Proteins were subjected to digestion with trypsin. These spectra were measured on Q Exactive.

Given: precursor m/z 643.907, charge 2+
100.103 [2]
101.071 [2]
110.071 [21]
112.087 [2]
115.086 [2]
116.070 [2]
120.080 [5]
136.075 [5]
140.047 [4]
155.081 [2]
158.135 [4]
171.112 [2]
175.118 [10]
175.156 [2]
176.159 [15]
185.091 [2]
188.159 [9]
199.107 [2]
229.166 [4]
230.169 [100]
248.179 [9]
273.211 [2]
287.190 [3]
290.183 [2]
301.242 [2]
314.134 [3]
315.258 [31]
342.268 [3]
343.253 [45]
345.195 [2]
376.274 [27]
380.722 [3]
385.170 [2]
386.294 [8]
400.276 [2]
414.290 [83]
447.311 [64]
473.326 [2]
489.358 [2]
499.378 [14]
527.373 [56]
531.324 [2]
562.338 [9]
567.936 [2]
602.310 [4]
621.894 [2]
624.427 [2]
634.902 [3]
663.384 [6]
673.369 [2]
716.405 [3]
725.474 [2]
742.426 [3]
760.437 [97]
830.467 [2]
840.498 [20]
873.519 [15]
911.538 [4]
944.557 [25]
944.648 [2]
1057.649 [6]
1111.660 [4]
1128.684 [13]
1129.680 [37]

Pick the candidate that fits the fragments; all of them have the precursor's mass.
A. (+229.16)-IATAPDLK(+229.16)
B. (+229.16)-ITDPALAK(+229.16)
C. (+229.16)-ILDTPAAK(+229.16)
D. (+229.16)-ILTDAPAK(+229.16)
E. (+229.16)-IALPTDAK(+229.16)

(+229.16)-IALPTDAK(+229.16), option E. For the b and y ions, the match counts are 7 for A, 6 for B, 6 for C, 6 for D and 15 for E.

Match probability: 99%
Peak annotations:
230.17 tag ion
760.44 y5
414.29 b2
447.31 y2
527.37 b3
343.25 b1
315.26 a1
376.27 y1
944.56 y7
840.50 b6
873.52 y6
499.38 a3
562.34 y3
386.29 a2
663.38 y4
911.54 b7
380.72 y5²⁺
314.13 PTD internal
634.90 precursor-H2O²⁺
742.43 y5-H2O
171.11 PT-CO internal
199.11 PT internal
725.47 b5
385.17 PTDA internal
624.43 b4